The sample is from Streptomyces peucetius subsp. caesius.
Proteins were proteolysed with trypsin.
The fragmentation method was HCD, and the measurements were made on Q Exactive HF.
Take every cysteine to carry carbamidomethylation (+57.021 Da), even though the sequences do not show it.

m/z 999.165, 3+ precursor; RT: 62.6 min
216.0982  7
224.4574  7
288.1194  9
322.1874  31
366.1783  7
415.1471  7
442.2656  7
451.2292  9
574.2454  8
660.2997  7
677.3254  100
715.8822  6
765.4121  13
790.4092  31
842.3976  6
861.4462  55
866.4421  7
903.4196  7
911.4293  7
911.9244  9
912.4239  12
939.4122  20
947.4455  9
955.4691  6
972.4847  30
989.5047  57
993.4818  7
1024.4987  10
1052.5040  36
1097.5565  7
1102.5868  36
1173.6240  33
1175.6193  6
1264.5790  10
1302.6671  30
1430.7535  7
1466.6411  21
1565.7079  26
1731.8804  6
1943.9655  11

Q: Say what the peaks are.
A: 322.1874 y2 +FR | 451.2292 y3 +E | 677.3254 y5 +PE | 790.4092 y6 +I | 861.4462 y7 +A | 989.5047 y8 +Q | 1102.5868 y9 +L | 1173.6240 y10 +A | 1302.6671 y11 +E | 1430.7535 y12 +K | 715.8822 y12^2+ | 765.4121 y13^2+ +V | 1731.8804 y15 +SD | 866.4421 y15^2+ | 1943.9655 y17 +PD | 972.4847 y17^2+ | 1097.5565 y19^2+ +HL | 288.1194 b3 +SAE | 574.2454 b6 +SQA | 939.4122 b9 +LDH | 1052.5040 b10 +L | 1264.5790 b12 +PD | 1466.6411 b14 +SD | 1565.7079 b15 +V | 911.9244 b17^2+ +KE | 947.4455 b18^2+ +A | 660.2997 y5-NH3 | 903.4196 b17-NH3^2+ | 1024.4987 a10 | 993.4818 p-NH3^3+ | 216.0982 internal SQ | 366.1783 internal LDH | 415.1471 internal PDSD | 442.2656 internal KEAL | 912.4239 b17^2+ iso1

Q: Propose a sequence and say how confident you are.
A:
#1 SAESQALDHLPDSDVKEALQAIPEEFR (high)